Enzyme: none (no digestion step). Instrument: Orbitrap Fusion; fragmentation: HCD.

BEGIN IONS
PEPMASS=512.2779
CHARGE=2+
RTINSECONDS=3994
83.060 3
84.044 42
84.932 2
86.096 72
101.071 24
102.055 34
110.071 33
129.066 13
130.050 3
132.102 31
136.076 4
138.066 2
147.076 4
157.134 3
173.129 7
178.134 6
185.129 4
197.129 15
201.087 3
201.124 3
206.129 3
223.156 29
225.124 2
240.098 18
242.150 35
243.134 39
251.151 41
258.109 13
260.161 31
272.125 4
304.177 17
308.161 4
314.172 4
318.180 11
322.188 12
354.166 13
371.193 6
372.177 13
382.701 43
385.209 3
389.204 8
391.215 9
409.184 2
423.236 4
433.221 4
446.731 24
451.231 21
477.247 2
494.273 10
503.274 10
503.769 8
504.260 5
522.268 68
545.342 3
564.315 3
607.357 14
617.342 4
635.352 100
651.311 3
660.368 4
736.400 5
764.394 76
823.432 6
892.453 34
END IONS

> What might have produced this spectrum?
{"HLAEALEQL": "99%"}

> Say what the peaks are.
{"84.044": "immonium E-H2O", "86.096": "immonium L/I", "101.071": "immonium Q", "102.055": "immonium E", "110.071": "immonium H", "132.102": "y1", "157.134": "internal LA-CO", "185.129": "internal LA", "201.087": "internal AE", "223.156": "a2", "240.098": "internal EQ-H2O", "242.150": "y2-H2O", "243.134": "y2-NH3", "251.151": "b2", "258.109": "internal EQ", "260.161": "y2", "272.125": "internal AEA", "304.177": "b3-H2O", "314.172": "internal LAE", "318.180": "b6++", "322.188": "b3", "371.193": "y3-H2O", "372.177": "y3-NH3", "382.701": "b7++", "385.209": "internal LAEA", "389.204": "y3", "423.236": "a4", "433.221": "b4-H2O", "446.731": "b8++", "451.231": "b4", "494.273": "a5", "503.274": "precursor-H2O++", "503.769": "precursor-NH3++", "504.260": "b5-H2O", "522.268": "b5", "607.357": "a6", "617.342": "b6-H2O", "635.352": "b6", "736.400": "a7", "764.394": "b7", "892.453": "b8"}

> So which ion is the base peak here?
Peak m/z 635.352 -> b6: the first 6 residues (HLAEAL), charge 1+.

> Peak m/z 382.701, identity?
Assignment for m/z 382.701: b7++, i.e. the first 7 residues (HLAEALE), charge 2+.

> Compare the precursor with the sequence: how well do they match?
The mass error is +1.5 ppm, as the calculated m/z is 512.2771.

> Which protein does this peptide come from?
E3 ubiquitin-protein ligase BRE1B (RNF40, O75150), residues 299 to 307.